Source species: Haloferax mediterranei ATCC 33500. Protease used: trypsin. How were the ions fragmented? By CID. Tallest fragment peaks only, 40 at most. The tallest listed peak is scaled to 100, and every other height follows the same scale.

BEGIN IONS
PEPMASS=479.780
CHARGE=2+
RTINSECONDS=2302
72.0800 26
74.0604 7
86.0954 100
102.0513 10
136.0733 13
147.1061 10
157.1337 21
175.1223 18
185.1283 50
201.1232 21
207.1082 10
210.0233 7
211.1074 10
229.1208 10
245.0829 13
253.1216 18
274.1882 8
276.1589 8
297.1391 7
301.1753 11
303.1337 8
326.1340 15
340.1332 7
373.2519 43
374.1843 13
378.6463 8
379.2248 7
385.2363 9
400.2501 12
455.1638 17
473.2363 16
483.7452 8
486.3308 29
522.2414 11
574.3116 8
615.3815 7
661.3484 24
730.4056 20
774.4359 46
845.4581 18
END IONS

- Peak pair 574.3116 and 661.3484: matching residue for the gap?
  The difference is 87.0368, which corresponds to serine (S), residue mass 87.0320.

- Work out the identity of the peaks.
  72.0800 = imm V | 86.0954 = imm L/I | 157.1337 = a2 | 185.1283 = b2 | 201.1232 = int(LS) | 276.1589 = y2 | 574.3116 = y5 | 661.3484 = y6 | 774.4359 = y7 | 845.4581 = y8

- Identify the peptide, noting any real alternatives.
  {"LALSQAVEK": "confident"}

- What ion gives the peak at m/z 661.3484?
  The signal at m/z 661.3484 is annotated y6: the last 6 residues (SQAVEK), charge 1+.